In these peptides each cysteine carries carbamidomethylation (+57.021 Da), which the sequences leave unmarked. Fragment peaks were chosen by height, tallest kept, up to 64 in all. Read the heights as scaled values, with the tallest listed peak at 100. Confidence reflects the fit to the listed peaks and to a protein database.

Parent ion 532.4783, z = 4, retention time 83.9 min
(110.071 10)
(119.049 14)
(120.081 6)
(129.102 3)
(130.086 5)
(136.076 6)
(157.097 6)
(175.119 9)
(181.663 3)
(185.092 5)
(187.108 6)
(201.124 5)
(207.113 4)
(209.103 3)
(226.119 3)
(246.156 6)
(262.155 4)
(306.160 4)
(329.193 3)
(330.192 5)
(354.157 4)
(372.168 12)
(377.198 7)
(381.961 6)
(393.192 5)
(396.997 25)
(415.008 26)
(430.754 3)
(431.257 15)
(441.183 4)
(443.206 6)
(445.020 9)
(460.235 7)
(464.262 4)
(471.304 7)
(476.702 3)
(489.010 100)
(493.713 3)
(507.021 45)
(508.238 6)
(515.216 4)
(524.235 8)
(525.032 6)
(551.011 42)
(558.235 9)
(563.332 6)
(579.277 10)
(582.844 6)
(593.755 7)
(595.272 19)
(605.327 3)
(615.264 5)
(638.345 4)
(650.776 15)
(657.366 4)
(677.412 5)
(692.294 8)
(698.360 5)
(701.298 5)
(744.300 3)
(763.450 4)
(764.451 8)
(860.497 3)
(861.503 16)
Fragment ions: y1 +R 175.12 | y2 +A 246.16 | y3 +M[Oxidation] 393.19 | y4 +M 524.24 | y5 +A 595.27 | b3 +AYH 372.17 | b4 +A 443.21 | b9 2+ 493.71 | b10 2+ +E 558.24 | b11 2+ +A 593.76 | b12 2+ +N 650.78 | b13 2+ +T 701.30 | y3-CH4SO 329.19 | y4-CH4SO 460.24 | b3-H2O 354.16 | b13-H2O 2+ 692.29 | a2 207.11 | imm H 110.07 | imm Y 136.08
Peptide: AYHAMSSTHEANTMAMM[Oxidation]AR [35%]; or AYHAMSSTHEANTMAM[Oxidation]MAR [35%]; or AYHAMSSTHEANTM[Oxidation]AMMAR [25%]
Protein match: ESAT-6-like protein EsxH (esxH, P9WNK3); Taxon: Mycobacterium tuberculosis; Observed mass: 2125.884 Da

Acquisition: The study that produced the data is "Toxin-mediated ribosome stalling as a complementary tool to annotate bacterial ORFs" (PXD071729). The sample analysed here came from Mycobacterium tuberculosis H37Rv. Proteins were digested with trypsin. Acquisition was done on Orbitrap Eclipse.